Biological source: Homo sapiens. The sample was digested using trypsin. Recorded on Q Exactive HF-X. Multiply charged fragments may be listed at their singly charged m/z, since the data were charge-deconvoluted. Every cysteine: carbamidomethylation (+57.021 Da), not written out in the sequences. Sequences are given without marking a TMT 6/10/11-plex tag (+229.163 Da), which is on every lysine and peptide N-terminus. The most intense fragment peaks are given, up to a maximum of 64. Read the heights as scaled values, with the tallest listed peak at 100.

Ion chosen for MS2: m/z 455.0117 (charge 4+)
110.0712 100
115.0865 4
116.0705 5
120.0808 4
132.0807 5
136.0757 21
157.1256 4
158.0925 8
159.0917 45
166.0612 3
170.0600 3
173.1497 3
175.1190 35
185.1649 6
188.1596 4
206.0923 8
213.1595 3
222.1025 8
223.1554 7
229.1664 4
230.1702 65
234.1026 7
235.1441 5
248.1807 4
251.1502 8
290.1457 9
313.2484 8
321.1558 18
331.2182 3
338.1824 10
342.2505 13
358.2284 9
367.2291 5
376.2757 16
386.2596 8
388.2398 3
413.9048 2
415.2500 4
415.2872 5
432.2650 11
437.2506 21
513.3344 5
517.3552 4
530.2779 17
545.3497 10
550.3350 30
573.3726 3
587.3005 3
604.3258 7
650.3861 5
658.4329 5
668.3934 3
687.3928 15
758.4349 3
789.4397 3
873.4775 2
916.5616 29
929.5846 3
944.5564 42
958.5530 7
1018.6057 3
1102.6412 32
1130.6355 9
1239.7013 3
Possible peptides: {"QGDGKWHLVYR": "almost certain, 99%"}
Mods: only the fixed ones
Chemical formula: C78[13C]8H131N21[15N]2O20
Theoretical neutral mass: 1816.0150 Da
Matched intensity: 72%
Bonds covered: 10 of 10
Protein match: Copine-1 (CPNE1, Q99829)
Protein's organism: Homo sapiens
Precursor neutral mass: 1816.018 Da
Peaks accounted for:
110.0712 → immonium H
230.1702 → tag ion
159.0917 → immonium W
944.5564 → b5
175.1190 → y1
1102.6412 → a6
550.3350 → y4
916.5616 → a5
437.2506 → y3
136.0757 → immonium Y
321.1558 → y2-NH3
530.2779 → b3
687.3928 → y5
338.1824 → y2
358.2284 → b1
1130.6355 → b6
251.1502 → int(HL)
158.0925 → y1-NH3
223.1554 → int(HL-CO)
185.1649 → int(LV-CO)
415.2872 → int(GK)
415.2500 → b2
213.1595 → int(LV)
587.3005 → b4
873.4775 → y6